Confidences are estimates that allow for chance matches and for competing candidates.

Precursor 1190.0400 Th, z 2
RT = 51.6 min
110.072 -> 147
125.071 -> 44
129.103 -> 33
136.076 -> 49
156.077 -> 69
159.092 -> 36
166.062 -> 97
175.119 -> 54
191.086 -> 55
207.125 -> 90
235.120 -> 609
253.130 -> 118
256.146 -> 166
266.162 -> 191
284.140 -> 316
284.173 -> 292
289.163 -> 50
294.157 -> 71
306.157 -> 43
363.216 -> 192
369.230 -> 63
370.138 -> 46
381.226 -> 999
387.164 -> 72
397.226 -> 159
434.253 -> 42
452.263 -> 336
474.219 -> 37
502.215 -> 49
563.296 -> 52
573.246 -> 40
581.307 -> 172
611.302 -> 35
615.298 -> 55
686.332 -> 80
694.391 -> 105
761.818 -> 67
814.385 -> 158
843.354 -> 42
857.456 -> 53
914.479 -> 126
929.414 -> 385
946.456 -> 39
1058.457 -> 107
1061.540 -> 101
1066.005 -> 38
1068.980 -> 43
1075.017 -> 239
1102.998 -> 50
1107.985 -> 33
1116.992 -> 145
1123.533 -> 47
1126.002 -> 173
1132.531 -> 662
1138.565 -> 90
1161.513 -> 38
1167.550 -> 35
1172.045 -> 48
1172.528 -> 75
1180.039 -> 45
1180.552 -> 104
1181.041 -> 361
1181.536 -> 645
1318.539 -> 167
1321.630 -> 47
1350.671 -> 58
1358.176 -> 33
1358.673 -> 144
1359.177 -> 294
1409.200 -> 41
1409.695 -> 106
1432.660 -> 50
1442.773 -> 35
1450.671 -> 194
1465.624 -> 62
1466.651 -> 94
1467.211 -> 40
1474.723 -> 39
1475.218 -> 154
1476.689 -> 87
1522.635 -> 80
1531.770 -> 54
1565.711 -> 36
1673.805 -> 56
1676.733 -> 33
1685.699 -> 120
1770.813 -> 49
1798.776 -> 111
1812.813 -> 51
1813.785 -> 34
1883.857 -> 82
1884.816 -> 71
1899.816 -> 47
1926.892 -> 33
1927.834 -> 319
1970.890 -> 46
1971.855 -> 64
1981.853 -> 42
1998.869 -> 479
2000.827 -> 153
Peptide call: N(+0.98)DRWIQDEMEFGYIEAPHK (prob. 0.90)
PTMs: deamidation on N1 | Molecular formula: C106H151N27O34S | Calculated monoisotopic mass: 2378.0637 Da | Precursor mass error: +0.7 ppm | Matched intensity: 68% | Backbone bonds with an ion: 17 of 18 | Protein match: Protein-arginine deiminase type-1 (PADI1, Q9ULC6) | Protein positions: 346-364
Ions assigned: 110.072 = immonium H, 129.103 = y1-H2O, 136.076 = immonium Y, 159.092 = immonium W, 207.125 = int PH-CO, 235.120 = int PH, 266.162 = y2-H2O, 284.173 = y2, 306.157 = int APH, 363.216 = y3-H2O, 370.138 = b3-NH3, 381.226 = y3, 387.164 = b3, 434.253 = y4-H2O, 452.263 = y4, 563.296 = y5-H2O, 573.246 = b4, 581.307 = y5, 686.332 = b5, 694.391 = y6, 761.818 = b12(2+), 814.385 = b6, 843.354 = b13(2+), 857.456 = y7, 914.479 = y8, 929.414 = b7, 1058.457 = b8, 1061.540 = y9, 1066.005 = y17-H2O(2+), 1075.017 = y17(2+), 1107.985 = b18-H2O(2+), 1116.992 = b18(2+), 1123.533 = y18-H2O(2+), 1132.531 = y18(2+), 1181.041 = prec-H2O(2+), 1181.536 = prec-NH3(2+), 1318.539 = b10, 1321.630 = y11, 1432.660 = y12-H2O, 1450.671 = y12, 1465.624 = b11, 1522.635 = b12, 1565.711 = y13, 1676.733 = y14-NH3, 1685.699 = b13, 1798.776 = b14, 1927.834 = b15, 1981.853 = b16-NH3, 1998.869 = b16

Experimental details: Sample origin: Homo sapiens. The enzyme used for digestion was trypsin. How were the ions fragmented? By HCD.